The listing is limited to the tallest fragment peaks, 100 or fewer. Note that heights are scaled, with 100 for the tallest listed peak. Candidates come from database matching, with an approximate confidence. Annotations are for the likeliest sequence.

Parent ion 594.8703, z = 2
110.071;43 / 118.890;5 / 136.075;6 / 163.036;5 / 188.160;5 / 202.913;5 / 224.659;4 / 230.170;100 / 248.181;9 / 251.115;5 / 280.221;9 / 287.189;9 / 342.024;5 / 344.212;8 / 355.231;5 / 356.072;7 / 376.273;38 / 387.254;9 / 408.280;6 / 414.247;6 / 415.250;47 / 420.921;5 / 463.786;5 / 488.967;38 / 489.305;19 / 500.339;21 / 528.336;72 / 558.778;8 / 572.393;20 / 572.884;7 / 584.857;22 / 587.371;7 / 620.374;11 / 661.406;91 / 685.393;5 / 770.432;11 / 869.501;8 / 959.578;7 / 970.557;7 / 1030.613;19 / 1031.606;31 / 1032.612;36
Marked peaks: [(376.27, "y1"), (661.41, "y4"), (287.19, "b1"), (344.21, "b2"), (415.25, "b3"), (528.34, "b4"), (387.25, "a3"), (500.34, "a4"), (230.17, "cleaved tag")]
Putative peptide: (+229.16)-GGAIPSTK(+229.16)
Est. probability: 95%
PTMs: a TMT 6/10/11-plex tag on the N-terminus and a TMT 6/10/11-plex tag on K8
Molecular formula: C47[13C]8H95N11[15N]2O15
Monoisotopic mass: 1187.7280 Da
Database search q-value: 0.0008
Protein match: Imidazoleglycerol-phosphate dehydratase (hisB, A0A5P6N7D2)
Species: Qipengyuania flava
Observed mass: 1187.726 Da

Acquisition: Biological source: Qipengyuania flava. The sample: strain: 21-3; genome: CP032228; material: cells; genotype: wild type; medium: 2216E marine broth in artificial seawater. Digested with trypsin. Setup: Q Exactive Plus, HCD.